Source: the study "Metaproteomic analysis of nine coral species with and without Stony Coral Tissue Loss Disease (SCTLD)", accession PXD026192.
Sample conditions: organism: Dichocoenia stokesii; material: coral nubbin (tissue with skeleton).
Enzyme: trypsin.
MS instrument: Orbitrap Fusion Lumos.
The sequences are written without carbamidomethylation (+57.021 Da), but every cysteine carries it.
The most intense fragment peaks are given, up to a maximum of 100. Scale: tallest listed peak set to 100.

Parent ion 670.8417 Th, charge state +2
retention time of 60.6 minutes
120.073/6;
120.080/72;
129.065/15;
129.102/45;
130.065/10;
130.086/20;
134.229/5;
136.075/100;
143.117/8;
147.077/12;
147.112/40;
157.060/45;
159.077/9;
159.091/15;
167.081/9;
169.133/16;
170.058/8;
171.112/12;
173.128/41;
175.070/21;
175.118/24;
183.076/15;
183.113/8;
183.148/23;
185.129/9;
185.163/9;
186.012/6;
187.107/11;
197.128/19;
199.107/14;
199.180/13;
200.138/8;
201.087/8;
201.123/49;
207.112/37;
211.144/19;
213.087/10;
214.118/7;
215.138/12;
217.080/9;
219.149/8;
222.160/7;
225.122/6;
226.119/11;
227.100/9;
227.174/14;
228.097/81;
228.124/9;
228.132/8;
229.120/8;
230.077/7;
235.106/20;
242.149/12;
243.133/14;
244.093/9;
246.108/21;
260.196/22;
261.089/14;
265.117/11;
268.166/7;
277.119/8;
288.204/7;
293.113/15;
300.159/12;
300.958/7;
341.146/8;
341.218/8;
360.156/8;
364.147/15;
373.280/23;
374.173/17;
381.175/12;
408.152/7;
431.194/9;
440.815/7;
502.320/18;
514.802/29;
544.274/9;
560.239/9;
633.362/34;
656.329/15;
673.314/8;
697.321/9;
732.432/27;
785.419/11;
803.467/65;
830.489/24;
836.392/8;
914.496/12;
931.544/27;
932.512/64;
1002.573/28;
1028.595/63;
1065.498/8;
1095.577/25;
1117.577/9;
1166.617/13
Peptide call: SSAYEAVMELIK
Conf.: almost certain
Chemical formula: C59H97N13O20S
Error: -0.4 ppm
Intensity explained: 41%
Bonds covered: 10 of 11
Observed mass: 1339.669 Da
Order not fixed by the main ion series: none
Assignments: immonium Y at 136.075, b3-H2O at 228.097, y7 at 803.467, y8 at 932.512, y1-H2O at 129.102, b2-H2O at 157.060, y1 at 147.112, y5 at 633.362, y6 at 732.432, y9 at 1095.577, y3 at 373.280, y2 at 260.196, b3 at 246.108, b2 at 175.070, y1-NH3 at 130.086, y4 at 502.320, MEL internal at 374.173, AYE internal at 364.147, y10 at 1166.617, a2 at 147.077, y8-H2O at 914.496, EAVM internal at 431.194, VME internal at 360.156